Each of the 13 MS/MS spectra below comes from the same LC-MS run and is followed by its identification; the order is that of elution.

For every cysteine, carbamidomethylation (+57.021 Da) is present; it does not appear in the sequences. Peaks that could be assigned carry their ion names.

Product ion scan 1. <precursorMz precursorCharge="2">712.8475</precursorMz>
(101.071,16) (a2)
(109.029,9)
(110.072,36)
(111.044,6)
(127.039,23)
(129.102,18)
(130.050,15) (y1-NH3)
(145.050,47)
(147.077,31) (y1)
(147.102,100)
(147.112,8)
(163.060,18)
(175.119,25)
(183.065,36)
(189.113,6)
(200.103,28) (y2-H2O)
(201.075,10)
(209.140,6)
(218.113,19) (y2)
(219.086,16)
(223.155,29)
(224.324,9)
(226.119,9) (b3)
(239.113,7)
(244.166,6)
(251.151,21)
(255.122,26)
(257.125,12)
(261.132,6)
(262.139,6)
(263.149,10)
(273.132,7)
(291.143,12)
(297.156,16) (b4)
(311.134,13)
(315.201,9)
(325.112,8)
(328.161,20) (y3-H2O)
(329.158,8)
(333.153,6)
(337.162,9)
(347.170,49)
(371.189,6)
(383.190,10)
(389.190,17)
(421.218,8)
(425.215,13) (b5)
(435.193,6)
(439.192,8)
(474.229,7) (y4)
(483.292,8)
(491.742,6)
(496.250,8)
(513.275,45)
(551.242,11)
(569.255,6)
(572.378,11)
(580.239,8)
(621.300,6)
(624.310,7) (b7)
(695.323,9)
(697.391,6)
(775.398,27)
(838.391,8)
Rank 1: GAPAQQAQQAQQAQ
Confidence: 0.90
Calculated mass: 1423.6804 Da | Intensity explained: 18% | Taxon: Chlamydomonas reinhardtii | Observed mass: 1423.680 Da

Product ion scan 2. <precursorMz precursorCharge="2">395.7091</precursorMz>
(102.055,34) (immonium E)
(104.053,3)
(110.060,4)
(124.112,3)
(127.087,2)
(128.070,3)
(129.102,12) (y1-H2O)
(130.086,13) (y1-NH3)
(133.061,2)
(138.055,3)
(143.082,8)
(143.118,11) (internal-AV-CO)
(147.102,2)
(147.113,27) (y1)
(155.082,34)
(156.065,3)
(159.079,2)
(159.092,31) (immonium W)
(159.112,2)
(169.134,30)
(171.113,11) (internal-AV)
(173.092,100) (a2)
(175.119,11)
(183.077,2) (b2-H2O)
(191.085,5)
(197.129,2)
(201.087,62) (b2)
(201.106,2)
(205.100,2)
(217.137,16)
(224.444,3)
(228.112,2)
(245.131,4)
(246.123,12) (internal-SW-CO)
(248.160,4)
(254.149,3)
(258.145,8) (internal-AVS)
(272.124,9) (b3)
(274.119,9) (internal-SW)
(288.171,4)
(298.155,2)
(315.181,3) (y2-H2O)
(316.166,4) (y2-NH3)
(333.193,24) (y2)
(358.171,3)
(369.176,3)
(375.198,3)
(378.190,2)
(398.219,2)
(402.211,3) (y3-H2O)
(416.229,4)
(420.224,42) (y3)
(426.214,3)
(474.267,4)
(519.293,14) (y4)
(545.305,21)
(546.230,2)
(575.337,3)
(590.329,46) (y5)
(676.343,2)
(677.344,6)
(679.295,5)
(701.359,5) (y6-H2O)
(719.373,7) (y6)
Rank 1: AEAVSWK
Confidence: 0.99
Calculated mass: 789.4021 Da | Intensity explained: 68% | Taxon: Chlamydomonas reinhardtii | Observed mass: 789.404 Da
Another precursor seems to contribute: LMAVAER/2 at m/z 395.22, with y1 175.119, b2 245.131, y3 375.198, y4 474.267, y5 545.305, y6 676.343

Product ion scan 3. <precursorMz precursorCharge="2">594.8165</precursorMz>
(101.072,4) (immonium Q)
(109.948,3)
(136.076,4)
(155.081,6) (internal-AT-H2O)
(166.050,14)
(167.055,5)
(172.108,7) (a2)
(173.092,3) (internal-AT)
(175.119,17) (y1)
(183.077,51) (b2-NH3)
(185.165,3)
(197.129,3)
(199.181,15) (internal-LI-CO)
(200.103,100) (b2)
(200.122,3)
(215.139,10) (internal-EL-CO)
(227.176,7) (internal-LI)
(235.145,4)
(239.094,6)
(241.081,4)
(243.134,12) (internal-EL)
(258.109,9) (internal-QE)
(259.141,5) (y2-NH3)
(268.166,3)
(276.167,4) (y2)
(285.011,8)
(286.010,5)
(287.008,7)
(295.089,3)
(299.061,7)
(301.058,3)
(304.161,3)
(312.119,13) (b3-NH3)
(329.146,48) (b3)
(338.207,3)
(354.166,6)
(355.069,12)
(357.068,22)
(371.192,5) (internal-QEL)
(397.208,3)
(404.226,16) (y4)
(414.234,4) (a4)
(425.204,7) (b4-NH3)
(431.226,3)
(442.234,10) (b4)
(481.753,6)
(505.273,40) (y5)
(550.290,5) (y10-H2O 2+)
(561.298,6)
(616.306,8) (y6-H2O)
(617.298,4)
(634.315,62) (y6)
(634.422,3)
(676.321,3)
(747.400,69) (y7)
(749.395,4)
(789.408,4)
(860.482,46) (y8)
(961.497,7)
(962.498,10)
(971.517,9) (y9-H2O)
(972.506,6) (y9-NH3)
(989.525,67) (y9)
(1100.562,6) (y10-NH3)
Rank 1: AQELIETGATR
Confidence: 0.99
Calculated mass: 1187.6146 Da | Intensity explained: 78% | Observed mass: 1187.618 Da

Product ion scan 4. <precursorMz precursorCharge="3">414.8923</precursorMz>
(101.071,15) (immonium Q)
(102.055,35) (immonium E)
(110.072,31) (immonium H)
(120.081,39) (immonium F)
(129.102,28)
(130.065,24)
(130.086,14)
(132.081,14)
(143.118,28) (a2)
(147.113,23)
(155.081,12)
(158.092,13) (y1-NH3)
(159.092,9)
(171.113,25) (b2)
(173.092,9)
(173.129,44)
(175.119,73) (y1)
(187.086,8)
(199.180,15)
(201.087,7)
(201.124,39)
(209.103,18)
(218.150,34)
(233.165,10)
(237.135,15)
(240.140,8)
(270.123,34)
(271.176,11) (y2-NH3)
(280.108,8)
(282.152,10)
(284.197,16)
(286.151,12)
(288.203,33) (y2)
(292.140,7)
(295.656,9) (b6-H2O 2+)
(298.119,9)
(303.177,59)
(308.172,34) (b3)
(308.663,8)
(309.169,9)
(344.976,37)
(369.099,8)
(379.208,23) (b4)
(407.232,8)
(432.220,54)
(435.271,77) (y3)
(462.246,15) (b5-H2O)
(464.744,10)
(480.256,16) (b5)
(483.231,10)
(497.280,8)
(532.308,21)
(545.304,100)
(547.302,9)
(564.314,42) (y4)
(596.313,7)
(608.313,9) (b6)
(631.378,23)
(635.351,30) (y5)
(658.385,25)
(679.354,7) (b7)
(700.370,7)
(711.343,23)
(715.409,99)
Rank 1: AVHATQAEFLR
Confidence: 0.99
Calculated mass: 1241.6517 Da | Intensity explained: 37% | Observed mass: 1241.655 Da

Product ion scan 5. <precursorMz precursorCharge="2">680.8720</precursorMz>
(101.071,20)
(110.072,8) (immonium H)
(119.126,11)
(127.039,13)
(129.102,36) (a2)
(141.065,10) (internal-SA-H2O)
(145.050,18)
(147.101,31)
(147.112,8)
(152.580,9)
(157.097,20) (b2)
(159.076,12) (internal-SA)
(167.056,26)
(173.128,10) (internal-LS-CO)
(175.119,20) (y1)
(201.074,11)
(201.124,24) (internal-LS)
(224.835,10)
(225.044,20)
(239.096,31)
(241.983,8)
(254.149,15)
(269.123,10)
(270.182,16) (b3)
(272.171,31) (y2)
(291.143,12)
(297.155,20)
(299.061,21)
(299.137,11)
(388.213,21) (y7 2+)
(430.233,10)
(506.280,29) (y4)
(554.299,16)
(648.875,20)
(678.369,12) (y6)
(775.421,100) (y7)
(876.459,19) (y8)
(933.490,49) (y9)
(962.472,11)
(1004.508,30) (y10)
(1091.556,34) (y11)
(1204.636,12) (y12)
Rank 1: GVLSAGTPTAPHPR
Confidence: 0.99
Calculated mass: 1359.7259 Da | Intensity explained: 57% | Taxon: Chlamydomonas reinhardtii | Observed mass: 1359.729 Da

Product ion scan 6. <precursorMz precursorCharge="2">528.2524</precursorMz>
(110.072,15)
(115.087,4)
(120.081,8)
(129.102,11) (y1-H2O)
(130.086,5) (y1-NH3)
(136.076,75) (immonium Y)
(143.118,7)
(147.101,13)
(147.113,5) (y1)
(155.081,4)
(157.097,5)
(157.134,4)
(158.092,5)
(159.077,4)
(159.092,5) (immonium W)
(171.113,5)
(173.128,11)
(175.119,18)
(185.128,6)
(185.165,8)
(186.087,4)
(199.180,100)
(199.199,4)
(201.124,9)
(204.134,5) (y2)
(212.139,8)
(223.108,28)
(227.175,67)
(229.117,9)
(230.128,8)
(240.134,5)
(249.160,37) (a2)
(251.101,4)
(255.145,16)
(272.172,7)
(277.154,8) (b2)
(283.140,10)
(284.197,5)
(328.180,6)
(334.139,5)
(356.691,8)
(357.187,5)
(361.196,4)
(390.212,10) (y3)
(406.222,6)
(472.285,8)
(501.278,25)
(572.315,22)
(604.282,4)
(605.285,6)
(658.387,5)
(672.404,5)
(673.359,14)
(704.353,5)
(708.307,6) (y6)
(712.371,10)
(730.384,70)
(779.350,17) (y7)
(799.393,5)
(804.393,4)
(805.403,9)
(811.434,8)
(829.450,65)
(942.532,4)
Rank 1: YLACGTWGK
Confidence: 0.99
Calculated mass: 1054.4906 Da | Intensity explained: 21% | Taxon: Chlamydomonas reinhardtii | Observed mass: 1054.490 Da
Another precursor seems to contribute: LLVGTAGTAPR/2 at m/z 528.31, with y1 175.119, b2 227.175, y2 272.172, y5 501.278, y6 572.315, y7 673.359, y8 730.384, y9 829.450, y10 942.532

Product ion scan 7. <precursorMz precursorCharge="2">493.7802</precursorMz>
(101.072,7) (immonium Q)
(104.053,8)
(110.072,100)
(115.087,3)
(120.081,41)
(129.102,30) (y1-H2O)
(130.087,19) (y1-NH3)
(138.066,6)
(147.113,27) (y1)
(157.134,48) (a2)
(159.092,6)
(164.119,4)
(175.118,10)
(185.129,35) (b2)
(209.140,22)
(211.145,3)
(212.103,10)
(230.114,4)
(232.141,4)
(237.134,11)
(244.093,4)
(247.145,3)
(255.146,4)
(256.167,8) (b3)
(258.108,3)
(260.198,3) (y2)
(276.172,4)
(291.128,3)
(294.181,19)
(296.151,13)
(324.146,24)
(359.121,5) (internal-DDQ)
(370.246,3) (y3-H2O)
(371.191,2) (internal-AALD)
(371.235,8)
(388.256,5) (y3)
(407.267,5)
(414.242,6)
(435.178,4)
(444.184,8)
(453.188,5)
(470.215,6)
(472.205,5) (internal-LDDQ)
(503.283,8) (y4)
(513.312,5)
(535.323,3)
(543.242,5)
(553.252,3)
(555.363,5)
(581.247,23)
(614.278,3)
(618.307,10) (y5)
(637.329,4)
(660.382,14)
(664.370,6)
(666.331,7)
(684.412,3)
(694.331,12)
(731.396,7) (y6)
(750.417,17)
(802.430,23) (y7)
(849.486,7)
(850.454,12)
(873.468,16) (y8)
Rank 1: IAALDDQLK
Confidence: 0.99
Calculated mass: 985.5444 Da | Intensity explained: 35% | Taxon: Chlamydomonas reinhardtii | Observed mass: 985.546 Da
Another precursor seems to contribute: HWEQIFK/2 at m/z 494.26, with y2 294.181, b2 324.146, y3 407.267, b3 453.188, y4 535.323, b4 581.247, y5 664.370, b5 694.331

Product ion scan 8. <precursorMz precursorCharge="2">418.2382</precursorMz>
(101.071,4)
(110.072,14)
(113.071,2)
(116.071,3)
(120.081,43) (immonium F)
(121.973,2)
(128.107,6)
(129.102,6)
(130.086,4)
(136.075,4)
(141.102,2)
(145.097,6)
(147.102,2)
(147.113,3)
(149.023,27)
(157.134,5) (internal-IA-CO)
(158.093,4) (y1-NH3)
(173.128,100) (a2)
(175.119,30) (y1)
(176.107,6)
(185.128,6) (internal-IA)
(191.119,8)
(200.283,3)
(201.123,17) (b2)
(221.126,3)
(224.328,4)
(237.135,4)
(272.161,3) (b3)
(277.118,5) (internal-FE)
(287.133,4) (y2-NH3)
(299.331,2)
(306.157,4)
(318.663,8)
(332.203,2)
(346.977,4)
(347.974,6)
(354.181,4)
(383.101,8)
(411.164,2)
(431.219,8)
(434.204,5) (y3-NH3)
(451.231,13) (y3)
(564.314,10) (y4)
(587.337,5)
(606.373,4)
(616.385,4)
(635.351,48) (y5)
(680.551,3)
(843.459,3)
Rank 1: SIALFER
Confidence: 0.90
Calculated mass: 834.4600 Da | Intensity explained: 62% | Taxon: Chlamydomonas reinhardtii | Observed mass: 834.462 Da

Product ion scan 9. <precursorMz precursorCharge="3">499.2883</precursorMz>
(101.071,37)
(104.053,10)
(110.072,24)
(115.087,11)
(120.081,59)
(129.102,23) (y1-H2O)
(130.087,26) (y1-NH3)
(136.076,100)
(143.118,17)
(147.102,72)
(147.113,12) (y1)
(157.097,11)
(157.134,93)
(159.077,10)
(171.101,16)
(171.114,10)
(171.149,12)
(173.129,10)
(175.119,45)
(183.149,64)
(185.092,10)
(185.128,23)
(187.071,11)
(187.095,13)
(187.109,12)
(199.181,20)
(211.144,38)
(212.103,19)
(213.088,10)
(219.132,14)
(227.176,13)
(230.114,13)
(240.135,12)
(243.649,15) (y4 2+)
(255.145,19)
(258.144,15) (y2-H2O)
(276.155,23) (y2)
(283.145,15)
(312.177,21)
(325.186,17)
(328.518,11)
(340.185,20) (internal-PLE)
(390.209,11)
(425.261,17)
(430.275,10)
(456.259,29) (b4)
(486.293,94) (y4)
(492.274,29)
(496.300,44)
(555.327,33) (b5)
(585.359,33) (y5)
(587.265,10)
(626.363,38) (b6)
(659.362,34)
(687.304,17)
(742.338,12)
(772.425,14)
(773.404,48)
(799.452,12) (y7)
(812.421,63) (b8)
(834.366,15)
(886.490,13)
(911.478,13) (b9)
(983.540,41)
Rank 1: IRGEVAADVVPLEK
Confidence: 0.99
Calculated mass: 1494.8406 Da | Intensity explained: 27% | Taxon: Chlamydomonas reinhardtii | Observed mass: 1494.843 Da
Another precursor seems to contribute: ALQTTPINYAIHR/3 at m/z 499.94, with y1 175.119, b2 185.128, y2 312.177, y3 425.261, y4 496.300, y5 659.362, y6 773.404, y7 886.490, y8 983.540

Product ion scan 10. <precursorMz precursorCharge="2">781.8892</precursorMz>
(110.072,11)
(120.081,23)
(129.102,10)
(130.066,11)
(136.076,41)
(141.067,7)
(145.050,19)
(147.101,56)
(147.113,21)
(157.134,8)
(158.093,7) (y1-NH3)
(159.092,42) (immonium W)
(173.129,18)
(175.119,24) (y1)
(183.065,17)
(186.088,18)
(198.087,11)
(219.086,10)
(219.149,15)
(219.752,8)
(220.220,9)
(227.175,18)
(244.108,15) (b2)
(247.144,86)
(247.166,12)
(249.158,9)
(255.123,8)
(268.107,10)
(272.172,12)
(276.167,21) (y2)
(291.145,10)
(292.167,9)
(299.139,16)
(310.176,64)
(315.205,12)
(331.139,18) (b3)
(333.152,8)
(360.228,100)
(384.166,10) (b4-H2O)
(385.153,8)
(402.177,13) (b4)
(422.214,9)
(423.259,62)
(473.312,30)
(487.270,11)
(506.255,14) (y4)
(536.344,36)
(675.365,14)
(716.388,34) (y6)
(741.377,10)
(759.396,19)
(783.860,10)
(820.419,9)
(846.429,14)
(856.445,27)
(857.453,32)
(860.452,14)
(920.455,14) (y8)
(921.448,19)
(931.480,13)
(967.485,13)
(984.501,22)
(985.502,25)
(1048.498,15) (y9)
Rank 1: WGSAIQGM(+15.99)PLTETR
Confidence: 0.99
Calculated mass: 1561.7559 Da | Intensity explained: 17% | Taxon: Chlamydomonas reinhardtii | Observed mass: 1561.764 Da

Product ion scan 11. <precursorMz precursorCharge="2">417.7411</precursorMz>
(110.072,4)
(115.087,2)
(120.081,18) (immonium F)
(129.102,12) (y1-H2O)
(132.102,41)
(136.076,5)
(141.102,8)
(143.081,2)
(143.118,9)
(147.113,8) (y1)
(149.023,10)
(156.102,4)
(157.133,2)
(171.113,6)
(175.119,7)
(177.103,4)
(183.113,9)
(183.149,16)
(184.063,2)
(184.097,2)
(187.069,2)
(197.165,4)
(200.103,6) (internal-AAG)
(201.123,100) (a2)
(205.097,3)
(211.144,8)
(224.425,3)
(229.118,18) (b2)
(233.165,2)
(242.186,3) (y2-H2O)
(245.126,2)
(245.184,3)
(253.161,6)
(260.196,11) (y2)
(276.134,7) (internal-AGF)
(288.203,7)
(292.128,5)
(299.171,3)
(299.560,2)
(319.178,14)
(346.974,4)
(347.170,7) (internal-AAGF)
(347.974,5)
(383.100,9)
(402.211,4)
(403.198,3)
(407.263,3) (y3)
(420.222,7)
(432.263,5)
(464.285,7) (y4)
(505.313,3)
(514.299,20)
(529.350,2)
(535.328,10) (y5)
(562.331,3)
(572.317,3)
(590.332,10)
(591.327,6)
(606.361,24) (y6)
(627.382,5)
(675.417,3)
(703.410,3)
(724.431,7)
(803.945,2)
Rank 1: DLAAGFLK
Confidence: 0.99
Calculated mass: 833.4647 Da | Intensity explained: 44% | Taxon: Chlamydomonas reinhardtii | Observed mass: 833.468 Da

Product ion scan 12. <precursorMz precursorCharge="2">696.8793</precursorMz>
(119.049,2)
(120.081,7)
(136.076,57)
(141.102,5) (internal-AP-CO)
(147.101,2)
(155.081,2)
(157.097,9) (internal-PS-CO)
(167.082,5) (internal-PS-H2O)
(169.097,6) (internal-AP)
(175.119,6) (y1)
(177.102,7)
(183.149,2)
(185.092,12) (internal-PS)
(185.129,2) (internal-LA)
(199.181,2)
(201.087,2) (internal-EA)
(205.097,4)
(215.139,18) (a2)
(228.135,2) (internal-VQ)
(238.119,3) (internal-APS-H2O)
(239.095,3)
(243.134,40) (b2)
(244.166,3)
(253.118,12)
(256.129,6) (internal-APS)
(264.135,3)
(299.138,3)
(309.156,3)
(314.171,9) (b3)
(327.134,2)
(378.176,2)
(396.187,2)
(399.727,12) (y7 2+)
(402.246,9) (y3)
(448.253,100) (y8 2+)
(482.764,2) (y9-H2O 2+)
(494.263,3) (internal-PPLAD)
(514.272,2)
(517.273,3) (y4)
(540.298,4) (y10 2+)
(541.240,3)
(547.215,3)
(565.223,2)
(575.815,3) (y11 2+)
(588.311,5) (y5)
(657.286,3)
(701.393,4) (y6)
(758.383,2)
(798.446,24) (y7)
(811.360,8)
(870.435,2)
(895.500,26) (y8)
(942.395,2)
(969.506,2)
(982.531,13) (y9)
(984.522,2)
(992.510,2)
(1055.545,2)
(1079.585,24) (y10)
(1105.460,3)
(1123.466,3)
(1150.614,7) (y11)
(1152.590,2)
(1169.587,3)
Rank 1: LEAPSPPLADVQR
Confidence: 0.99
Calculated mass: 1391.7409 Da | Intensity explained: 69% | Taxon: Chlamydomonas reinhardtii | Observed mass: 1391.744 Da

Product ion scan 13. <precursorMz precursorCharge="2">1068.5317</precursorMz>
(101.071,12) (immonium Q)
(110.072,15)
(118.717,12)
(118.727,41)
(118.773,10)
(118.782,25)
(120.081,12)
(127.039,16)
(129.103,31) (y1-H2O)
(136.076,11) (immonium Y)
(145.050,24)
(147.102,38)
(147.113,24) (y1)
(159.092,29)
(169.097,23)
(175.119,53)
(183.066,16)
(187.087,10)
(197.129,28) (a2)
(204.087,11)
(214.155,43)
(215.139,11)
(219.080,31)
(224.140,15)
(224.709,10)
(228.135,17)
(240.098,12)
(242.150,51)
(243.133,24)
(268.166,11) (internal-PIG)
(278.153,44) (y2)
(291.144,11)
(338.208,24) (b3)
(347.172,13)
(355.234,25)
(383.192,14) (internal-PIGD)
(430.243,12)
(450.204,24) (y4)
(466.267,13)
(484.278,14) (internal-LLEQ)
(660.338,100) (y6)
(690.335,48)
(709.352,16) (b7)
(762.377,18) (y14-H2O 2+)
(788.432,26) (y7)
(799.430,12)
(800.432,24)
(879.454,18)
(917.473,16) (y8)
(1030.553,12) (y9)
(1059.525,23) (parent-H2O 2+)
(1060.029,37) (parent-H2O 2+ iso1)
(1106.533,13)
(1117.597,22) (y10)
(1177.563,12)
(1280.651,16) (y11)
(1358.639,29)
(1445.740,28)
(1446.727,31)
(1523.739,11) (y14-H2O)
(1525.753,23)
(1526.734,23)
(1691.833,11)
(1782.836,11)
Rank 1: (-17.03)-QLLEQGGM(+15.99)YSLEKPIGDMK
Confidence: 0.90
Calculated mass: 2135.0279 Da | Intensity explained: 37% | Observed mass: 2135.049 Da

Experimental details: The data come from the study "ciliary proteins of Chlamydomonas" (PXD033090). Sample: Chlamydomonas reinhardtii. Conditions of this sample: strain: 21gr (CC-1690, mt+); genotype: wild type; material: cilia. Enzyme: trypsin. Which instrument and fragmentation? Q Exactive HF and HCD.